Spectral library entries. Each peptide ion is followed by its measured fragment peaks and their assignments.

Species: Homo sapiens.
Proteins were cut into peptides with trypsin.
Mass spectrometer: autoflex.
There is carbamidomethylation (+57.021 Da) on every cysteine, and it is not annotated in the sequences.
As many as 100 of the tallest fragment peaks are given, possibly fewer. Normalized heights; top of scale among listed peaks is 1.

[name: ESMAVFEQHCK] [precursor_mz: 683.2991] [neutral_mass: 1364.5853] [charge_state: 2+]
#mass/charge	Abund	assignment
217.078	0.087	b2
249.091	0.148
254.109	0.092
302.157	0.093
312.097	0.135
330.111	0.091	b3-H2O
347.125	0.085
355.137	0.086
366.177	0.092
378.137	0.109
393.135	0.093
401.142	0.239	b4-H2O
423.170	0.089
423.202	0.076
435.227	0.090
456.236	0.130
457.267	0.074
460.221	0.113
471.180	0.139
472.225	0.085
474.198	0.077
480.292	0.111
489.184	0.094
490.234	0.087
498.199	0.084
498.214	0.093
498.301	0.164
499.260	0.120
510.745	0.208
521.211	0.117	b9-H2O 2+
526.193	0.096
543.255	0.080
546.230	0.084
559.771	0.115
565.234	0.108
573.258	0.106
575.252	0.248	y9 2+
576.270	0.092
590.759	0.220
592.282	0.073
592.797	0.112
606.169	0.118
609.338	0.081
612.779	0.086
618.291	0.328
618.769	0.157	y10 2+
619.279	0.092
620.791	0.124
627.339	0.255
629.281	0.183
634.292	0.115
637.793	0.138
637.805	0.124
642.812	0.212
651.822	0.073
652.311	0.234
665.300	0.091	b6
674.290	0.213	p-H2O 2+
674.804	0.846
685.356	0.231
690.387	0.104
699.303	0.078
701.296	0.501	y5
702.289	0.125
704.277	0.140
713.299	0.078
713.345	0.093
726.408	0.093
727.305	0.102
775.312	0.082
786.337	0.105
793.312	0.103
801.326	0.096
832.346	0.081
841.440	0.519
848.373	1.000	y6
859.347	0.098
860.365	0.102
868.390	0.145
874.374	0.078
885.418	0.093
947.444	0.552	y7
950.462	0.081
981.474	0.113
1018.466	0.301	y8
1058.074	0.107
1076.479	0.094
1100.521	0.080
1118.546	0.113
1119.548	0.199
1134.484	0.074
1192.496	0.087
1203.502	0.092
1220.613	0.100
1230.573	0.253
1260.744	0.104
1261.008	0.089
1261.770	0.117
1262.260	0.324
1262.521	0.082
Confidence in the match: 0.99

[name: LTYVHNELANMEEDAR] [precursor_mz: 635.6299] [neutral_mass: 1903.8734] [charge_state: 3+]
#mass/charge	Abund	assignment
229.109	0.122
246.154	0.267	y2
343.174	0.103	y3-H2O
369.172	0.185
397.665	0.128
400.192	0.115
415.204	0.309
415.716	0.148
432.676	0.170	y7 2+
455.188	0.092
462.752	0.130
469.298	0.143
472.750	0.106
480.222	0.227	internal VHNE
490.226	0.558	y4
492.221	0.084
507.269	0.123
531.770	0.125
542.266	0.151
563.787	0.094
564.188	0.086
567.280	0.084
577.752	0.128
585.609	0.184
586.324	0.224
587.282	0.129
601.262	0.089	y5-H2O
603.295	0.095
614.342	0.099
614.960	0.126
615.289	0.256
619.265	1.000	y5
620.198	0.130
623.956	0.133
629.249	0.224
629.955	0.127	p-NH3 3+
643.779	0.107
646.292	0.115	y11 2+
657.291	0.083
657.316	0.098
659.311	0.124
659.846	0.136
671.271	0.095
678.813	0.101
687.211	0.095
688.324	0.096
697.352	0.096
699.850	0.177
702.340	0.154
705.384	0.099
705.814	0.141	y12-H2O 2+
706.284	0.123
707.311	0.143
707.391	0.090
720.331	0.095
730.333	0.133
734.022	0.156
745.332	0.250
746.349	0.117
750.308	0.592	y6
756.373	0.121
759.317	0.085
759.339	0.118
761.301	0.096
761.388	0.114
801.451	0.084
802.429	0.094
811.374	0.135
816.379	0.102
824.373	0.114
825.401	0.118
828.403	0.158
829.354	0.183
830.367	0.084	b14 2+
837.369	0.178	y14-NH3 2+
845.878	0.229	y14 2+
848.486	0.089
857.418	0.158	b7
858.398	0.212
864.331	0.089
864.353	0.462	y7
866.355	0.169
868.459	0.091
870.869	0.133
877.390	0.086
887.480	0.131
888.392	0.197
896.409	0.090	y15 2+
897.408	0.275
898.398	0.093
918.360	0.265	y8-NH3
935.381	0.100	y8
941.446	0.110
970.495	0.215	b8
1041.532	0.154	b9
1079.556	0.144
1085.541	0.089
1155.572	0.202	b10
1160.505	0.085	y10-NH3
1219.500	0.100
Confidence in the match: 0.99

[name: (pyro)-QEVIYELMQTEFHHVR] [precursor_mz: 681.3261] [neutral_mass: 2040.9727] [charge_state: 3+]
#mass/charge	Abund	assignment
215.142	0.114
267.151	0.096
303.684	0.090
330.166	0.096
345.648	0.135
348.158	0.131
368.236	0.103
374.193	0.091	internal HHV
389.726	0.088
405.235	0.114
406.199	0.117	internal IYE
409.706	0.101
424.225	0.102
433.701	0.091
453.229	0.234	b4
473.185	0.087
485.242	0.087
498.770	0.127
511.257	0.088
525.310	0.277
530.588	0.101
548.304	0.193	y4
554.673	0.091
592.758	0.093
592.778	0.136	y9 2+
593.290	0.263
629.254	0.148
633.343	0.116
640.808	0.516	y10-NH3 2+
646.332	0.284
646.368	0.091
649.323	0.532	y10 2+
652.338	0.092
653.325	0.098
653.655	0.246
660.332	0.098
667.303	0.093
672.375	0.170
676.989	0.155
699.299	0.117
704.419	0.143
708.880	0.301
709.373	0.101
713.846	0.376	y11 2+
714.348	0.524	y11 2+ isotope
716.369	0.133
734.381	0.167
752.425	0.142
773.363	0.169
779.927	0.121
784.388	0.128
785.059	0.105
786.395	0.172
787.877	0.103
788.886	0.240
795.378	1.000	y12 2+
801.911	0.140
804.406	0.092
806.398	0.092	y6-H2O
809.070	0.095
820.775	0.090
824.137	0.143
824.332	0.091
833.457	0.219
840.352	0.490
840.764	0.322
841.085	0.146
841.440	0.341
842.475	0.113
842.931	0.175
844.925	0.117
847.420	0.112
852.924	0.119
853.920	0.167
853.936	0.122
858.454	0.201
859.475	0.114
872.388	0.112
894.458	0.156
898.876	0.115
899.983	0.180
900.475	0.247
901.456	0.091	y14 2+
908.466	0.088
916.485	0.139
925.463	0.120	y7
934.488	0.182
946.531	0.215
958.480	0.102
970.538	0.101
973.521	0.154
1021.511	0.088
1022.516	0.111
1033.559	0.101
1034.572	0.142
1053.517	0.168	y8
1092.563	0.201
1093.610	0.161
1109.079	0.102
1279.724	0.220
Confidence in the match: 0.99